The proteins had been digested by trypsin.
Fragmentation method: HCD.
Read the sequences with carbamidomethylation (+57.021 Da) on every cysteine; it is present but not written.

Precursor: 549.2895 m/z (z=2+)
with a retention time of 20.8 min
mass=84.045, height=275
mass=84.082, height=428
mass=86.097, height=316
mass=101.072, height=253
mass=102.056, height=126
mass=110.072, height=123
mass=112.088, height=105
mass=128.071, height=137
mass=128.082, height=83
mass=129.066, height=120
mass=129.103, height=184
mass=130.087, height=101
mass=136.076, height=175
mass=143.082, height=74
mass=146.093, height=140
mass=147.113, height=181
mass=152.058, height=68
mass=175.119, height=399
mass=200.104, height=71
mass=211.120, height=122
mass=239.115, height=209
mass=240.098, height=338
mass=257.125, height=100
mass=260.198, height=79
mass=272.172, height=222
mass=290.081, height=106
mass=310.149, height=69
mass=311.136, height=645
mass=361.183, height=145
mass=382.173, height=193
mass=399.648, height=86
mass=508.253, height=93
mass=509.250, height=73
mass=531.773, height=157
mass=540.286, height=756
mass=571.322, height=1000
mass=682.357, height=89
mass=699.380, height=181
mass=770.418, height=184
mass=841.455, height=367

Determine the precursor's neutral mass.
Multiplying (m/z − 1.00728) by 2 gives a neutral mass of 1096.564 Da.

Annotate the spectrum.
175.12 [y(1) +R], 361.18 [y(3) +GE], 571.32 [y(5) +PL], 699.38 [y(6) +Q], 770.42 [y(7) +A], 841.46 [y(8) +A], 257.13 [b(2) +QQ], 682.36 [y(6)-NH3], 239.12 [b(2)-H2O], 240.10 [b(2)-NH3], 310.15 [b(3)-H2O], 311.14 [b(3)-NH3], 382.17 [b(4)-NH3], 509.25 [b(5)-H2O], 101.07 [a(1)], 540.29 [prec-H2O^2], 143.08 [int. AA], 200.10 [int. QA], 84.05 [immonium E-H2O], 86.10 [immonium L/I], 102.06 [immonium E], 112.09 [immonium R-NH3]

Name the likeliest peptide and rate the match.
QQAAQPLGER [confident, 99%]

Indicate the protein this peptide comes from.
Ethanolamine-phosphate cytidylyltransferase (PCYT2, Q99447), residues 376 to 385.

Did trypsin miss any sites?
No missed cleavages.

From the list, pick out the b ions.
b2.

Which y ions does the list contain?
y1, y3, y5, y6, y7 and y8.